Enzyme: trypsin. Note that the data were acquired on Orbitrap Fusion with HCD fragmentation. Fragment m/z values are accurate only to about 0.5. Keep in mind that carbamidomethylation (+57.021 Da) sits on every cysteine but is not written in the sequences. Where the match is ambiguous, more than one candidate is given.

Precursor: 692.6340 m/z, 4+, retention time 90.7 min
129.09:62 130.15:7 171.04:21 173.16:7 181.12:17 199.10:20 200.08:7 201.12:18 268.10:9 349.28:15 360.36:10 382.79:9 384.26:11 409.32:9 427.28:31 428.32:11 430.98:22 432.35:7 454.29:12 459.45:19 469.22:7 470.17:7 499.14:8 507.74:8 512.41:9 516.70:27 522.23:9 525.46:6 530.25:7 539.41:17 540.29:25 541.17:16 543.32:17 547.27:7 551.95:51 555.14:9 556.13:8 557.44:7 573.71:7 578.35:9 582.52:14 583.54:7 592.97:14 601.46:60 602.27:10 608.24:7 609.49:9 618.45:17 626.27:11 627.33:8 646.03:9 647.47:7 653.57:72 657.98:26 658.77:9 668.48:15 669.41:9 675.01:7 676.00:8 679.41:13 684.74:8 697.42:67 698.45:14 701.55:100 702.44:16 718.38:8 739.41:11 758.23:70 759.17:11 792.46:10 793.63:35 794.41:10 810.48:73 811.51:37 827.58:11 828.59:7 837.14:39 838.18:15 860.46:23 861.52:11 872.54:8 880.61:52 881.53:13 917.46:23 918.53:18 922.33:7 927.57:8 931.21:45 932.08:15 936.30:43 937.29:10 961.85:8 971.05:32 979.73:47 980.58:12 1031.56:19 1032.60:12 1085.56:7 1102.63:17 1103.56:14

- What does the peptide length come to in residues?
  Residue count: 28.

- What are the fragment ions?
  y3 +GRK 360.36 | y5 +FA 578.35 | y8 +PAN 860.46 | y8 2+ 430.98 | y9 +G 917.46 | y9 2+ 459.45 | y10 +N 1031.56 | y11 +A 1102.63 | y11 2+ 551.95 | y12 2+ +V 601.46 | y13 2+ +I 657.98 | y14 2+ +S 701.55 | y15 2+ +L 758.23 | y16 2+ +A 793.63 | y17 2+ +S 837.14 | y18 2+ +S 880.61 | y19 2+ +T 931.21 | y20 2+ +P 979.73 | y20 3+ 653.57 | b5 469.22 | b7 +LD 697.42 | b7 2+ 349.28 | b8 +L 810.48 | b9 2+ +P 454.29 | y1-H2O 129.09 | y11-NH3 1085.56 | b7-H2O 679.41 | b8-H2O 792.46 | b14-H2O 2+ 675.01 | b15-H2O 2+ 718.38 | b7 13C 698.45 | b8 13C 811.51 | y8 13C 861.52 | y10 13C 1032.60 | y11 13C 1103.56

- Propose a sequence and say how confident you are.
    AAKPTLDLPTSSALSIVANGPANFAGRK	99%

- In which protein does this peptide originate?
  Catalase (HKX05_19820, A0A7Y7QYC4, Sphingomonas sanguinis), residues 544 to 571.